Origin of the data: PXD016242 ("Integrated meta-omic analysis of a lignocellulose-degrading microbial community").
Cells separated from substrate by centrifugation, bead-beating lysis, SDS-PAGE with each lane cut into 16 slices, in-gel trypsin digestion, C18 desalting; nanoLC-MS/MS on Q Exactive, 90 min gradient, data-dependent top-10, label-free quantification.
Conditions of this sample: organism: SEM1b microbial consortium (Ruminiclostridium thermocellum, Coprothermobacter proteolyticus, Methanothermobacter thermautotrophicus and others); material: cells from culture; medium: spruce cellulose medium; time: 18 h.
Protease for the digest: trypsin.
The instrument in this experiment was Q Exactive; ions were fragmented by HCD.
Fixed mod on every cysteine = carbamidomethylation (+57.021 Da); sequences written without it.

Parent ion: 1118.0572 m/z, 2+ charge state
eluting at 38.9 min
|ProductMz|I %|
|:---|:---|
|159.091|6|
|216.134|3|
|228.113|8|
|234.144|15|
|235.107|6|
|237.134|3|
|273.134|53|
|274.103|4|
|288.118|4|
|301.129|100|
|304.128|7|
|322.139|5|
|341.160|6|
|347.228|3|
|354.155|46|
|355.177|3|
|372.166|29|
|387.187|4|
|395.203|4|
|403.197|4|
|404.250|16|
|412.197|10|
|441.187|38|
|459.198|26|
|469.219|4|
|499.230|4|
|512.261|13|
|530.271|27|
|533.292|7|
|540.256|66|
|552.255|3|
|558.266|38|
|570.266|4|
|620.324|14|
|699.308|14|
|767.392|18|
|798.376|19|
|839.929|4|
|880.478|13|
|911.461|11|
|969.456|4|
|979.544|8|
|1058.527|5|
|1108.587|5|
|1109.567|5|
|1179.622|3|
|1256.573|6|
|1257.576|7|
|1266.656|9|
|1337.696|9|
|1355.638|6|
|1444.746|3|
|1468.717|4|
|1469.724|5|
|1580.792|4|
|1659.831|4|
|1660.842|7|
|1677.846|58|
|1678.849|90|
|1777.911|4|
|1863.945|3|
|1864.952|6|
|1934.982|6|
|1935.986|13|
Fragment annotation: y2 +SK 234.14 | y3 +L 347.23 | y4 +G 404.25 | y5 +E 533.29 | y6 +S 620.32 | y7 +F 767.39 | y8 +I 880.48 | y9 +V 979.54 | y10 +E 1108.59 | y11 +A 1179.62 | y12 +S 1266.66 | y13 +A 1337.70 | y15 +GW 1580.79 | y16 +P 1677.85 | y18 +SV 1863.95 | y19 +A 1934.98 | b2 +HY 301.13 | b3 +A 372.17 | b4 +S 459.20 | b5 +V 558.27 | b9 969.46 | b12 +SAE 1256.57 | b13 +V 1355.64 | b14 +I 1468.72 | y2-H2O 216.13 | y16-H2O 1659.83 | b3-H2O 354.16 | b4-H2O 441.19 | b5-H2O 540.26 | a2 273.13 | a5 530.27 | internal YA 235.11 | internal SEG 274.10 | internal SAE 288.12 | internal YAS-H2O 304.13 | internal YAS 322.14 | internal PGW 341.16 | internal SAEV 387.19 | internal PGWA 412.20 | internal PGWAS 499.23 | internal PGWASA 570.27 | W immonium 159.09 | b12 iso1 1257.58 | b14 iso1 1469.72 | y16-H2O iso1 1660.84 | y16 iso1 1678.85 | y18 iso1 1864.95 | y19 iso1 1935.99
Peptide matches:
- HYASVPGWASAEVIFSEGLSK (prob. 99%)
Molecular formula: C103H151N25O31 | Error: -0.4 ppm | Intensity explained: 88% | Species: Acetivibrio thermocellus | Order taken from the database: H1-Y2, G7-W8, S20-K21